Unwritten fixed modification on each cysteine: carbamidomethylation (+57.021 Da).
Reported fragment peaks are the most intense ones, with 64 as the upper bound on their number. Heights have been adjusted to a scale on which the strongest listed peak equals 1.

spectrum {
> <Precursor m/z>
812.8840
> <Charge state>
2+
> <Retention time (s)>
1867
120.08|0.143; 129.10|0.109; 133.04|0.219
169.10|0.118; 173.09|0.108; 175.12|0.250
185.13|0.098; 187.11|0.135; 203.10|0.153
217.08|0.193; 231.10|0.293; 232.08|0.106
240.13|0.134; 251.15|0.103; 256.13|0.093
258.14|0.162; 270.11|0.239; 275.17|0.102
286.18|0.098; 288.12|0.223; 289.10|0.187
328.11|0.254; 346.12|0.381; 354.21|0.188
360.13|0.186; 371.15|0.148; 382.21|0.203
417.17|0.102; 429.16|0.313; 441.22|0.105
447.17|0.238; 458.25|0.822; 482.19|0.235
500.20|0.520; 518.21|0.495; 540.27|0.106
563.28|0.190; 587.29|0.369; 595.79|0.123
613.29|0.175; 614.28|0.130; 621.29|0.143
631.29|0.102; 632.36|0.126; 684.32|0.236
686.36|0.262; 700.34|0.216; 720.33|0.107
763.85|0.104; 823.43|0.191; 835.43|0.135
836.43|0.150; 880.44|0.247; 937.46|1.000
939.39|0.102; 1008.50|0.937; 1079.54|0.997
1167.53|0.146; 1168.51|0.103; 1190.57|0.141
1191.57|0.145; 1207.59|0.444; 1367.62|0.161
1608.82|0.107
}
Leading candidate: VSACQAAGGHVEPWR
Assignment confidence: 99%
PTMs: only the fixed ones
Molecular formula: C69H105N23O21S
Matched intensity: 53%
Bonds covered: 12 of 14
Protein's organism: Homo sapiens
Peptide ends: one end was not made by the enzyme
Order not fixed by the main ion series: V1-S2, P13-W14
Interpreted peaks: 133.04 (imm. C(cam)), 169.10 (b(2)-H2O), 175.12 (y(1)), 187.11 (b(2)), 232.08 (internal AC), 240.13 (b(3)-H2O), 258.14 (b(3)), 289.10 (internal CQ), 360.13 (internal ACQ), 441.22 (y(3)-NH3), 458.25 (y(3)), 540.27 (y(10)++), 587.29 (y(4)), 595.79 (y(11)-NH3++), 684.32 (y(12)++), 686.36 (y(5)), 823.43 (y(6)), 880.44 (y(7)), 937.46 (y(8)), 1008.50 (y(9)), 1079.54 (y(10)), 1167.53 (b(12)), 1190.57 (y(11)-NH3), 1191.57 (y(11)-NH3 13C), 1207.59 (y(11)), 1367.62 (y(12))

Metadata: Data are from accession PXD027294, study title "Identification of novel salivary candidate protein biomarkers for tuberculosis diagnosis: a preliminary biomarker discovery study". Sample source (organism): Homo sapiens. Recorded for this sample: material: saliva. Protease: trypsin. The instrument was Q Exactive, and the fragmentation method was HCD.